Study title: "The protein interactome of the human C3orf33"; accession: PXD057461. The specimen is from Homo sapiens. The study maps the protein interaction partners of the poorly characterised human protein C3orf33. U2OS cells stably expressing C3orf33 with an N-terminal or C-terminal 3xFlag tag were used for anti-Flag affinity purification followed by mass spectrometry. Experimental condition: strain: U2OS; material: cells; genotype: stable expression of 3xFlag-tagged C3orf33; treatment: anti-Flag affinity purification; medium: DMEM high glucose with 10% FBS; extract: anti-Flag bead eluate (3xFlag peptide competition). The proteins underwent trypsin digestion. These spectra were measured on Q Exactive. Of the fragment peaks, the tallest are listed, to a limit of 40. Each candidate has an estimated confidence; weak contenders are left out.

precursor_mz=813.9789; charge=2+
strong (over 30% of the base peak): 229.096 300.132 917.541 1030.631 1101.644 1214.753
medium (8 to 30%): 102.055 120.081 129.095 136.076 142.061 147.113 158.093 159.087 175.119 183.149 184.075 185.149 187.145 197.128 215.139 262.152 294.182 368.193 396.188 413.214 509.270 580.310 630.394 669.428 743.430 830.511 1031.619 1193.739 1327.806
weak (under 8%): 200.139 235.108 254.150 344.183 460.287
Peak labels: 175.119 -> y1, 262.152 -> y2, 460.287 -> y4, 630.394 -> y6, 830.511 -> y8, 917.541 -> y9, 1030.631 -> y10, 1101.644 -> y11, 1214.753 -> y12, 1327.806 -> y13, 229.096 -> b2, 300.132 -> b3, 413.214 -> b4, 158.093 -> y1-NH3, 396.188 -> b4-NH3, 509.270 -> b5-NH3, 580.310 -> b6-NH3
First choice: [Carbamidomethyl]-GNALLALSSLAVVVSR, 60%
Precursor neutral mass: 1625.943 Da